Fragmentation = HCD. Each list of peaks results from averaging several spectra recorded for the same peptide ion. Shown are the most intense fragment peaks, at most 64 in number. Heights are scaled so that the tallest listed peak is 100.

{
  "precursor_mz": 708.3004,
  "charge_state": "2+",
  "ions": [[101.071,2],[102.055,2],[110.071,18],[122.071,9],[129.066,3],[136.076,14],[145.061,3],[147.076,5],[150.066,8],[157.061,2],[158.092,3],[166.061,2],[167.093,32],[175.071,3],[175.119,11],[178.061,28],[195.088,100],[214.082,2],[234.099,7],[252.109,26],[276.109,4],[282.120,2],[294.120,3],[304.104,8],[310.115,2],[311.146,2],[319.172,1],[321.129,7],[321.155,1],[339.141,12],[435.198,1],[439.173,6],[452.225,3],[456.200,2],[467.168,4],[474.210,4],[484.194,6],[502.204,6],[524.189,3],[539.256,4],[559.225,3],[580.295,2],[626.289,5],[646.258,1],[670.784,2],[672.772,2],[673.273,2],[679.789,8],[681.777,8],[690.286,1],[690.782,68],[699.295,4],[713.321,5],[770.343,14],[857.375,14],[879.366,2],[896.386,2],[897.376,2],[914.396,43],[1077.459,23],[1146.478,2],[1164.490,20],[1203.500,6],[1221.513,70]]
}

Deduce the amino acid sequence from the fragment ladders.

The precursor is at m/z 708.3004, its charge is 2+, and its neutral mass is 1414.586 Da.

y ladder, read from the C-terminal end, beginning with water plus a proton (19.018):
y1 175.119: +156.101 = R
y? 452.225: +277.106 = perhaps N + Y (order unknown)
y? 539.256: +87.031 = S
y? 626.289: +87.033 = S
y? 713.321: +87.032 = S
y? 770.343: +57.022 = G
y? 857.375: +87.032 = S
y? 914.396: +57.021 = G
y? 1077.459: +163.063 = Y
y? 1164.490: +87.031 = S
y? 1221.513: +57.023 = G
Remaining mass between the last y ion and MH+: 194.08 = perhaps G + H (order unknown)

Reading from the N-terminal end, the b series starts at a proton (1.007):
b2 195.088: +194.081 = perhaps G + H (order unknown)
b3 252.109: +57.021 = G
b4 339.141: +87.032 = S
b5 502.204: +163.063 = Y
b6 559.225: +57.021 = G
b7 646.258: +87.033 = S

These steps get as far as [gap 194.081]GSYGSGSSS[gap 277.106]R, leaving the gaps open.

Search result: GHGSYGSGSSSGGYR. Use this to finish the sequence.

GH weighs 194.080, for the gap of 194.081.
GGY weighs 277.106, for the gap of 277.106.
Its calculated mass is 1414.586 Da, and the precursor gives 1414.586.

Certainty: 0.99
Matched peaks: 175.119 is y1, 452.225 is y4, 539.256 is y5, 626.289 is y6, 713.321 is y7, 770.343 is y8, 857.375 is y9, 914.396 is y10, 1077.459 is y11, 1164.490 is y12, 1221.513 is y13, 679.789 is y14(2+), 195.088 is b2, 252.109 is b3, 339.141 is b4, 502.204 is b5, 559.225 is b6, 646.258 is b7, 439.173 is b10(2+), 158.092 is y1-17, 321.155 is y2-17, 435.198 is y4-17, 896.386 is y10-18, 897.376 is y10-17, 1146.478 is y12-18, 1203.500 is y13-18, 670.784 is y14-18(2+), 234.099 is b3-18, 321.129 is b4-18, 484.194 is b5-18, 167.093 is a2, 311.146 is a4, 474.210 is a5, 699.295 is prec-18(2+), 145.061 is int(GS), 147.076 is int(SS-28), 157.061 is int(SS-18), 175.071 is int(SS), 282.120 is int(HGS), 110.071 is imm H, 136.076 is imm Y